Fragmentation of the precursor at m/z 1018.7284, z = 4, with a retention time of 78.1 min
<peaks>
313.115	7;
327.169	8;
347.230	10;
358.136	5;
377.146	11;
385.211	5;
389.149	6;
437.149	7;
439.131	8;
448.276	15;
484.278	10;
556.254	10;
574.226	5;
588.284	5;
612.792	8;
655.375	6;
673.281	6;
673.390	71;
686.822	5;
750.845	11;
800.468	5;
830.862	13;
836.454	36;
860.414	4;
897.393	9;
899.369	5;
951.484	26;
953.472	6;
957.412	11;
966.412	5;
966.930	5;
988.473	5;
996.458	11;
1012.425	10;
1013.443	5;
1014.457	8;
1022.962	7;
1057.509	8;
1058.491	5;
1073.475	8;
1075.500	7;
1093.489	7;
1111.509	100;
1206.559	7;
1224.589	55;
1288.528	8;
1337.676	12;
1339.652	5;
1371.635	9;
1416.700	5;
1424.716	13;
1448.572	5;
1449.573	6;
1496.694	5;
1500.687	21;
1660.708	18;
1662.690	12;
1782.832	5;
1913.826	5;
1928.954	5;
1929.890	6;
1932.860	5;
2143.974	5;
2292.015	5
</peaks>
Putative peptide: VLSC(cam)QN(deam)GHVDIFEC(cam)PSSLVFNDQSLIC(cam)DYPQTSLK, 0.90
Chemical formula: C176H271N45O60S3 | Monoisotopic mass: 4070.8700 Da | Precursor mass error: +3.6 ppm | Backbone bonds with an ion: 19 of 34 | Neutral mass: 4070.884 Da
Labelled peaks: 347.23 y3, 448.28 y4, 673.39 y6, 836.45 y7, 951.48 y8, 1111.51 y9, 1337.68 y11, 1424.72 y12, 588.28 b5, 897.39 b8, 996.46 b9, 556.25 b10 2+, 1224.59 b11, 612.79 b11 2+, 1371.64 b12, 1500.69 b13, 750.85 b13 2+, 1660.71 b14, 830.86 b14 2+, 966.41 b17 2+, 1022.96 b18 2+, 2143.97 b19, 655.38 y6-H2O, 1093.49 b10-H2O, 1206.56 b11-H2O, 1913.83 b17-H2O, 957.41 b17-H2O 2+, 1014.46 precursor-NH3 4+, 327.17 int PQT, 358.14 int NDQ, 377.15 int FND, 385.21 int PSSL, 389.15 int IC(cam)D, 437.15 int FEC(cam), 439.13 int C(cam)DY, 484.28 int PSSLV

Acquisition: Cleaved with trypsin. The fragments were produced by HCD.